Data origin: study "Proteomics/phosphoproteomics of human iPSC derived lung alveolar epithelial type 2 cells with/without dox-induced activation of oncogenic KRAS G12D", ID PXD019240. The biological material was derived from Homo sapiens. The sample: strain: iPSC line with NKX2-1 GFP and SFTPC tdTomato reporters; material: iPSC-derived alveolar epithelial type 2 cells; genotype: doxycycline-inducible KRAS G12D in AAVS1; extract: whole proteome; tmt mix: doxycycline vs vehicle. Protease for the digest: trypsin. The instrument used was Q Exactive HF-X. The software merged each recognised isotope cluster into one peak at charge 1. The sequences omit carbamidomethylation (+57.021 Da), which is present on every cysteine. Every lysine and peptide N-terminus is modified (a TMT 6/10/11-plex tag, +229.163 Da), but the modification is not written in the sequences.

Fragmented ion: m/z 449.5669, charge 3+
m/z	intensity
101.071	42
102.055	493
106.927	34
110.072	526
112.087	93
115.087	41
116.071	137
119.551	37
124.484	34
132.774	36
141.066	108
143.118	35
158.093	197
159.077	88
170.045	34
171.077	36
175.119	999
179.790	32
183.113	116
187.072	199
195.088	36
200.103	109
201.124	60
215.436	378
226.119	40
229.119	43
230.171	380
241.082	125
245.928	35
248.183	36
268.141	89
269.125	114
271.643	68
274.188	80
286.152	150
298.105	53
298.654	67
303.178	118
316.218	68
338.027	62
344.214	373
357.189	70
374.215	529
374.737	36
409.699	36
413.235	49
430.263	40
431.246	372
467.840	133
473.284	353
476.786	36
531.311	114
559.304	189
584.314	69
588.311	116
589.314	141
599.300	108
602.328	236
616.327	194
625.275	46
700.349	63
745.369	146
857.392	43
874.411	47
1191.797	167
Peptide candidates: {"NSQGEEVAQR": "99%"}
PTMs: only the fixed ones
Monoisotopic mass: 1345.6789 Da
Error: -0.0 ppm
Backbone bonds with an ion: 9 of 9
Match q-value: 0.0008
Neutral mass: 1345.679 Da
Order taken from the database: none
Fragment assignments: y1 175.119 | y3 374.215 | imm(E) 102.055 | cleaved tag 230.171 | b1 344.214 | b2 431.246 | y4 473.284 | y5 602.328 | int. GE 187.072 | y1-NH3 158.093 | b4 616.327 | b3 559.304 | y2-NH3 286.152 | b5 745.369 | y2 303.178 | a3 531.311 | int. AQ 200.103 | b4-NH3 599.300 | imm(R-NH3) 112.087 | int. GE-CO 159.077 | y3-NH3 357.189 | y5-H2O 584.314 | a1 316.218 | int. EV-CO 201.124 | b2-H2O 413.235 | b6 874.411 | int. EV 229.119 | b6-NH3 857.392 | imm(Q) 101.071